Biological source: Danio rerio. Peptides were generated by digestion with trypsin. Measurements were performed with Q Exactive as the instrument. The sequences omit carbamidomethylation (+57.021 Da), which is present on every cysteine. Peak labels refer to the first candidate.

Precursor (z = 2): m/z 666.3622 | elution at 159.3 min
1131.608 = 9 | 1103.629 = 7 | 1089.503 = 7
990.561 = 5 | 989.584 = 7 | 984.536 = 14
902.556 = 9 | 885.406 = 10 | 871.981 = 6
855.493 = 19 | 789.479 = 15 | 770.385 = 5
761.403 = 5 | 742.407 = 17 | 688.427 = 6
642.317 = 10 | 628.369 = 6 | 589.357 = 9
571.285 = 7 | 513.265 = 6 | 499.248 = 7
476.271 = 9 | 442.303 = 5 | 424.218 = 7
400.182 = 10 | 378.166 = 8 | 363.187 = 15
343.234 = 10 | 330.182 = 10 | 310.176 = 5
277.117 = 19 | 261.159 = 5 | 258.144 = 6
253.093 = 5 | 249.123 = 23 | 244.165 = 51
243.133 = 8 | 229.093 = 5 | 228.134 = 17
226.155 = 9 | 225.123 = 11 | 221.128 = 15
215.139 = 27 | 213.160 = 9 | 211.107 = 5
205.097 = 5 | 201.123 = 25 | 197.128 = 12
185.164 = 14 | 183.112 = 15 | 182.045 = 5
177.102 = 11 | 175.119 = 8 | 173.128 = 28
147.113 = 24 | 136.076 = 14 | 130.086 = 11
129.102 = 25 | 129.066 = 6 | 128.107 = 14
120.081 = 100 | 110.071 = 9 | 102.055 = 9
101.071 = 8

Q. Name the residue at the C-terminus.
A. K, lysine.

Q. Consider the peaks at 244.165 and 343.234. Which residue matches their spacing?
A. Difference 99.069, in line with valine (V) (residue mass 99.068).

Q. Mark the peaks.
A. 102.055: imm(E); 120.081: imm(F); 129.102: y1-H2O; 130.086: y1-NH3; 147.113: y1; 173.128: a2; 183.112: b2-H2O; 197.128: VP internal; 201.123: b2; 221.128: TF-CO internal; 226.155: y2-H2O; 228.134: LN internal; 244.165: y2; 249.123: TF internal; 277.117: FE internal; 330.182: b3-H2O; 343.234: y3; 378.166: TFE internal; 400.182: NADV internal; 442.303: y4; 628.369: y6; 742.407: y7; 855.493: y8; 984.536: y9; 1131.608: y10

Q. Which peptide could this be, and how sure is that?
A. {"VTFELNADVVPK": "99%"}
Likely co-fragmented peptide: ELGFDQAFNYK/2 at m/z 666.32, with 243.133: b2; 310.176: y2; 424.218: y3; 571.285: y4; 770.385: y6; 885.406: y7; 1089.503: y9